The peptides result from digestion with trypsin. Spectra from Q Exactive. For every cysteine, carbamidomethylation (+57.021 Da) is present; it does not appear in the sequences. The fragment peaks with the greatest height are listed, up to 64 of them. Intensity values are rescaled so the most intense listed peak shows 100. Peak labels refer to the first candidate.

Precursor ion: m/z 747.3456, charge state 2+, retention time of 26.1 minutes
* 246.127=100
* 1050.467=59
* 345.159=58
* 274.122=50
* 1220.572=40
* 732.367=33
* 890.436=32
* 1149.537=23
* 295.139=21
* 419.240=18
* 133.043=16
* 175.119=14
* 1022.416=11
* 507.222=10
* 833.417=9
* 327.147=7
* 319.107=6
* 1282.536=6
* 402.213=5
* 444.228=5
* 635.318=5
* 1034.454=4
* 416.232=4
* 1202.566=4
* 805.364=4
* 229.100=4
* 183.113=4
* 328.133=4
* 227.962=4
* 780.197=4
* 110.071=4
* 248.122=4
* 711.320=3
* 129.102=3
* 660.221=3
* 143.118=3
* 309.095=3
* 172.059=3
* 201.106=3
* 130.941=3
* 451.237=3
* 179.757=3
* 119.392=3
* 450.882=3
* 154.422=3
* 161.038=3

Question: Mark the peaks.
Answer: 175.12 [y1], 419.24 [y3], 635.32 [y5], 732.37 [y6], 833.42 [y7], 890.44 [y8], 1050.47 [y9], 1149.54 [y10], 1220.57 [y11], 274.12 [b2], 345.16 [b3], 444.23 [b4], 402.21 [y3-NH3], 1202.57 [y11-H2O], 327.15 [b3-H2O], 133.04 [a1], 246.13 [a2], 416.23 [a4], 319.11 [internal CGT]

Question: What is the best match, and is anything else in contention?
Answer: CIAVCGTPSEPFR
Reliability: 0.99

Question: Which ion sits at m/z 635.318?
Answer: The annotation at m/z 635.318 is y5, which stands for the last 5 residues (SEPFR), charge 1+.